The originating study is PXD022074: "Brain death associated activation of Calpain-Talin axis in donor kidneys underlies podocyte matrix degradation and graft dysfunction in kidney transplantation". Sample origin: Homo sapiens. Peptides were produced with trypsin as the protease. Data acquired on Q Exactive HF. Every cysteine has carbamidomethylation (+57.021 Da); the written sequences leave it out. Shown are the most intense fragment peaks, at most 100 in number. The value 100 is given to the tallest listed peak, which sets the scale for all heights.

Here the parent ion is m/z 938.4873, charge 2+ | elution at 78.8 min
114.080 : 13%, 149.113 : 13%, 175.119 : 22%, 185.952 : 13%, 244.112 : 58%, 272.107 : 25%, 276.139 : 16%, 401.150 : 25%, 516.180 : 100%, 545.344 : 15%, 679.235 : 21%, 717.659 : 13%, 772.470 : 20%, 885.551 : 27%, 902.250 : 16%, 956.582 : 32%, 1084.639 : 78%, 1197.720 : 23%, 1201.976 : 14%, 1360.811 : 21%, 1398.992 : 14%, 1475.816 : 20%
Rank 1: (+26.02)-NMEDYLQALNISLAVR
Chance of being right: 0.90
Runners-up: none found
Calculated monoisotopic mass: 1874.9560 Da | Cleavages seen: 10 of 15 | Protein's organism: Homo sapiens | Neutral mass: 1874.960 Da
Peak labels:
* 175.119 = y1
* 244.112 = a2
* 272.107 = b2
* 401.150 = b3
* 516.180 = b4
* 545.344 = y5
* 679.235 = b5
* 772.470 = y7
* 885.551 = y8
* 956.582 = y9
* 1084.639 = y10
* 1197.720 = y11
* 1360.811 = y12
* 1475.816 = y13